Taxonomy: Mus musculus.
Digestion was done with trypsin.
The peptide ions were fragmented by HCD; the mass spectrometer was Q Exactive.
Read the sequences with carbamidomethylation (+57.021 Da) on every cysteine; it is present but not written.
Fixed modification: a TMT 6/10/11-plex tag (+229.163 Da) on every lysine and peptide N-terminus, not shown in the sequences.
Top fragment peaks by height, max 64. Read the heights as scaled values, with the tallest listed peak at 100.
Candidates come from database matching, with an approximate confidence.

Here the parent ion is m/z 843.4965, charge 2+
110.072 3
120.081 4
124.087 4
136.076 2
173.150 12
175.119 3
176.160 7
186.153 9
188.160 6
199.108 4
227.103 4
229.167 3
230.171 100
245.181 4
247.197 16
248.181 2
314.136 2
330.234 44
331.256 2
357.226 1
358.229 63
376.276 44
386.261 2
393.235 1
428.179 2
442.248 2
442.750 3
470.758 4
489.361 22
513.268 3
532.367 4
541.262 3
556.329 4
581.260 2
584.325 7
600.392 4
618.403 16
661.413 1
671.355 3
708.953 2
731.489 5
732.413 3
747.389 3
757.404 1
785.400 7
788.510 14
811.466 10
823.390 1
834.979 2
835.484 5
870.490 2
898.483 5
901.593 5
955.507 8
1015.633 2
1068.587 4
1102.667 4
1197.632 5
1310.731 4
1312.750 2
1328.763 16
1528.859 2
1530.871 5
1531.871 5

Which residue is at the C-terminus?
K, lysine.

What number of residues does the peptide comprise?
The peptide has 11 residues.

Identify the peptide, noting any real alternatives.
QPESNLGIEIK
Posterior probability: 99%
Runners-up: none in contention

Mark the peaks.
internal PE-CO (199.108) | internal PE (227.103) | tag ion (230.171) | internal PES (314.136) | a1+ (330.234) | b1+ (358.229) | y1+ (376.276) | internal PESN (428.179) | y2+ (489.361) | internal PESNL (541.262) | a3+ (556.329) | b3+ (584.325) | y3-H2O+ (600.392) | y3+ (618.403) | b4+ (671.355) | y4+ (731.489) | a5+ (757.404) | b5+ (785.400) | y5+ (788.510) | prec-NH3++ (834.979) | prec-NH3++ 13C (835.484) | a6+ (870.490) | b6+ (898.483) | y6+ (901.593) | b7+ (955.507) | y7+ (1015.633) | b8+ (1068.587) | y8+ (1102.667) | b9+ (1197.632) | y10+ (1328.763)

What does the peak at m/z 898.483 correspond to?
The peak at m/z 898.483 comes from b6+, that is, the first 6 residues (QPESNL), charge 1+.

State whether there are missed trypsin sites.
Zero.

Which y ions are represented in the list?
y1, y2, y3, y4, y5, y6, y7, y8 and y10.

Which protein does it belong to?
Growth/differentiation factor 8 (Mstn, O08689), residues 219 to 229.